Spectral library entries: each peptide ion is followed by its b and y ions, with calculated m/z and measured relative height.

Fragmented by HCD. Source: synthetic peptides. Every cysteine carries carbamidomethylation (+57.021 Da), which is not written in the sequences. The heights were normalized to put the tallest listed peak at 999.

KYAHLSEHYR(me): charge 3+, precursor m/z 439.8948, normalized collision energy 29
```text
189.135=170 <y1>
245.132=170 <y3^2+>
250.634=80 <b4^2+>
292.166=10 <b2>
307.176=20 <b5^2+>
309.653=10 <y4^2+>
350.692=40 <b6^2+>
352.198=220 <y2>
353.169=120 <y5^2+>
409.711=120 <y6^2+>
415.214=30 <b7^2+>
478.241=849 <y7^2+>
483.743=30 <b8^2+>
489.257=330 <y3>
500.262=330 <b4>
513.759=549 <y8^2+>
595.291=769 <y9^2+>
618.299=240 <y4>
705.331=999 <y5>
818.416=609 <y6>
829.420=10 <b7>
955.474=80 <y7>
```

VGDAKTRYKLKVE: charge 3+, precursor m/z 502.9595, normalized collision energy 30
```text
148.060=110 <y1>
157.097=100 <b2>
247.129=60 <y2>
272.124=80 <b3>
343.161=10 <b4>
375.224=40 <y3>
518.811=50 <y8^2+>
566.827=10 <b10^2+>
582.859=90 <y9^2+>
618.377=240 <y10^2+>
630.875=260 <b11^2+>
675.891=280 <y11^2+>
680.409=120 <b12^2+>
704.401=999 <y12^2+>
```

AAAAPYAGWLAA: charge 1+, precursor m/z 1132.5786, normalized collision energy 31
```text
143.081=110 <b2>
214.119=440 <b3>
285.156=380 <b4>
382.208=130 <b5>
517.277=230 <y5>
545.272=999 <b6>
588.314=260 <y6>
616.309=410 <b7>
673.330=569 <b8>
848.430=609 <y8>
859.410=549 <b9>
972.494=639 <b10>
1043.531=220 <b11>
```

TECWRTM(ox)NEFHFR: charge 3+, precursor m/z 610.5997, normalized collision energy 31
```text
175.119=80 <y1>
230.127=30 <y3^2+>
231.098=280 <b2>
303.661=40 <y4^2+>
322.187=70 <y2>
367.158=10 <b5^2+>
391.128=50 <b3>
425.204=10 <y6^2+>
459.246=110 <y3>
549.245=10 <y8^2+>
606.315=170 <y4>
612.742=20 <b9^2+>
627.296=130 <y9^2+>
720.336=340 <y10^2+>
733.309=30 <b5>
735.357=40 <y5>
800.351=999 <y11^2+>
834.356=20 <b6>
849.400=60 <y6>
864.872=170 <y12^2+>
1097.483=10 <y8>
```